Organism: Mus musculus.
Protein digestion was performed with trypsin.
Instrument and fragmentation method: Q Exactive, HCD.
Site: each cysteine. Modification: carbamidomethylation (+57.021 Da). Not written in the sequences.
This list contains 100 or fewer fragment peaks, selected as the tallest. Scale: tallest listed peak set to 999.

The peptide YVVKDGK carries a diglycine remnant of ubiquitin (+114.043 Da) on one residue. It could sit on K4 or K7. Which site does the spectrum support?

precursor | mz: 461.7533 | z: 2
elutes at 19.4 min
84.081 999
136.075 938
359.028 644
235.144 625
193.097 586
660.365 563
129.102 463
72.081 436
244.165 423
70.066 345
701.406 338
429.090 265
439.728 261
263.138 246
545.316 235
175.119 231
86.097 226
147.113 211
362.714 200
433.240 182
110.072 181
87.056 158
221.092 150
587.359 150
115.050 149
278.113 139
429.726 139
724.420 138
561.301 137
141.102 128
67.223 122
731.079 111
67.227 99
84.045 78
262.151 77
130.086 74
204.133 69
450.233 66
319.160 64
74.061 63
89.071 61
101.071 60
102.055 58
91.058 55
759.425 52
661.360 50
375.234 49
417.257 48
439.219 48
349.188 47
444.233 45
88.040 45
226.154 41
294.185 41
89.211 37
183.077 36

K4 accounts for y1 at 147.113, y2 at 204.133 and y3 at 319.160, which K7 cannot do. The modification resides on K4; written in full, YVVK(+114.04)DGK.

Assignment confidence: almost certain, 99%
Annotated peaks: 72.08 immonium V; 84.08 immonium K-NH3; 88.04 immonium D; 129.10 y1-H2O; 130.09 y1-NH3; 136.08 immonium Y; 147.11 y1; 204.13 y2; 235.14 a2; 263.14 b2; 319.16 y3; 561.30 y4; 660.37 y5